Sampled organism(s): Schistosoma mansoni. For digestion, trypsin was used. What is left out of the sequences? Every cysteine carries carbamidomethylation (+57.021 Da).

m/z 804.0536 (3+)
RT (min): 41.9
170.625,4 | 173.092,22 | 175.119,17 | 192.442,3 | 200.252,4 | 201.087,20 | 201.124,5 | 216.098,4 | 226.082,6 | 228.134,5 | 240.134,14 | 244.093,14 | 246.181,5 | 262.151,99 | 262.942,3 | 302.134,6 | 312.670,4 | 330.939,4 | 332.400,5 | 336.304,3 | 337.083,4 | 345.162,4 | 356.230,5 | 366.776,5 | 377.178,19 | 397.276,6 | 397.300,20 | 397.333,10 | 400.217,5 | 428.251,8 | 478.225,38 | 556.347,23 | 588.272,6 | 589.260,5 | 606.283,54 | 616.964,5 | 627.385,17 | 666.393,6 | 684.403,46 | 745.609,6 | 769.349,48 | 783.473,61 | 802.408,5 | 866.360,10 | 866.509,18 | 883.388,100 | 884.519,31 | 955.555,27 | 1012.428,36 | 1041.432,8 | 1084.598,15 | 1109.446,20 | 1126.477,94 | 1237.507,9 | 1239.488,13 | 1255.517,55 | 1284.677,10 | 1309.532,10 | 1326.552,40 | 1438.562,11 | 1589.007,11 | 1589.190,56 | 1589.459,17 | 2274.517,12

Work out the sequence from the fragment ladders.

Since the precursor at m/z 804.0536 has charge 3+, its neutral mass is 2409.139 Da.

Beginning at water plus a proton (19.018), read the y ions from the C-terminus:
y1 175.119: +156.101 = R
y2 262.151: +87.032 = S
y3 377.178: +115.027 = D
y4 478.225: +101.047 = T
y5 606.283: +128.058 = Q
y6 769.349: +163.066 = Y
y7 883.388: +114.039 = N
y8 1012.428: +129.040 = E
y9 1126.477: +114.049 = N
y10 1255.517: +129.040 = E
y11 1326.552: +71.035 = A
From the final y ion to the full peptide (MH+): 1083.59 = an unassigned stretch

Start at 1.007 (a proton) and follow the b series from the N-terminus:
b? 556.347: +555.340 = an unassigned stretch
b? 627.385: +71.038 = A
b? 684.403: +57.018 = G
b? 783.473: +99.070 = V
b? 884.519: +101.046 = T
b? 955.555: +71.036 = A
b? 1084.598: +129.043 = E
b? 1284.677: +200.079 = a gap that may be A + E (this step gives no order)

Partial sequence: <gap 555.340>AGVTAEAENENYQTDSR.

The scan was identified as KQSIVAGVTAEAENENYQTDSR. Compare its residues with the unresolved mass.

555.340 Da is KQSIV, whose residues add up to 555.338.
The peptide's calculated mass is 2409.141 Da.

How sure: confident
Peak identities: 173.092 internal-TA | 175.119 y(1) | 201.087 internal-AE | 201.124 internal-SI | 216.098 internal-QS | 226.082 internal-EN-H2O | 228.134 internal-VAG | 240.134 b(2)-NH3 | 244.093 internal-EN | 262.151 y(2) | 302.134 internal-TAE | 377.178 y(3) | 428.251 internal-QSIV | 478.225 y(4) | 556.347 b(5) | 588.272 y(5)-H2O | 589.260 y(5)-NH3 | 606.283 y(5) | 627.385 b(6) | 666.393 b(7)-H2O | 684.403 b(7) | 769.349 y(6) | 783.473 b(8) | 866.360 y(7)-NH3 | 866.509 b(9)-H2O | 883.388 y(7) | 884.519 b(9) | 955.555 b(10) | 1012.428 y(8) | 1084.598 b(11) | 1109.446 y(9)-NH3 | 1126.477 y(9) | 1237.507 y(10)-H2O | 1255.517 y(10) | 1284.677 b(13) | 1309.532 y(11)-NH3 | 1326.552 y(11) | 1438.562 y(12)-NH3